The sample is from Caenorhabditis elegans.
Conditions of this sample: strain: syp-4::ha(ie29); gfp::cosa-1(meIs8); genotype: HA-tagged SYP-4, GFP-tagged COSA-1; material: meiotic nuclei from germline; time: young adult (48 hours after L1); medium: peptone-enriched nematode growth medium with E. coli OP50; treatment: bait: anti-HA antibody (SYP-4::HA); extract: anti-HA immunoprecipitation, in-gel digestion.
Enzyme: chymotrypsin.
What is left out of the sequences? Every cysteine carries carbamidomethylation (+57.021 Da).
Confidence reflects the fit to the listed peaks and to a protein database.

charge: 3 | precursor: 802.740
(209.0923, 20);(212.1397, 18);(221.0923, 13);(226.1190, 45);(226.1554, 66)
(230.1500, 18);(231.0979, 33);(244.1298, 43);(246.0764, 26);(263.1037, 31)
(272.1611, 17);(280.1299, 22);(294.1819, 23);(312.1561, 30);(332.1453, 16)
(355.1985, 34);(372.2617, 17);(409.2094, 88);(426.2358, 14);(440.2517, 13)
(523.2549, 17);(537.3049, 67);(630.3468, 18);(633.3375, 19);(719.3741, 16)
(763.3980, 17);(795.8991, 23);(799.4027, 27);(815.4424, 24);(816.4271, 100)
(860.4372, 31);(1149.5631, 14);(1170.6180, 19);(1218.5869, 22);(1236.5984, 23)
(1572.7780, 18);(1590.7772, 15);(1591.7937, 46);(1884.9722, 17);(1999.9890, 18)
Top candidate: KTGITETETTSSPKEPPVDKNF - good
PTMs: none; Explained intensity: 63%; Bond coverage: 9 of 21; Source protein: Thioredoxin domain-containing protein (sco-1, Q17557); Taxon: Caenorhabditis elegans; Order not fixed by the main ion series: K1-T2, G3-E6, T7-E8, T9-S11, P13-E15, P17-V18, D19-K20, N21-F22
Fragment matches:
- 816.4271: y7
- 409.2094: int(PPVD)
- 537.3049: int(PPVDK)
- 355.1985: int(PKE)
- 860.4372: b8
- 263.1037: y2-NH3
- 312.1561: int(PVD)
- 799.4027: y7-NH3
- 1236.5984: b12
- 294.1819: int(PPV)
- 795.8991: b15^2
- 1218.5869: b12-H2O
- 280.1299: y2
- 1170.6180: y10
- 1572.7780: b15-H2O
- 212.1397: b2-H2O
- 230.1500: b2
- 630.3468: b6
- 523.2549: y4
- 272.1611: int(TGI)
- 332.1453: int(TET)
- 719.3741: y6
- 1590.7772: b15
- 1149.5631: b11
- 440.2517: int(PVDK)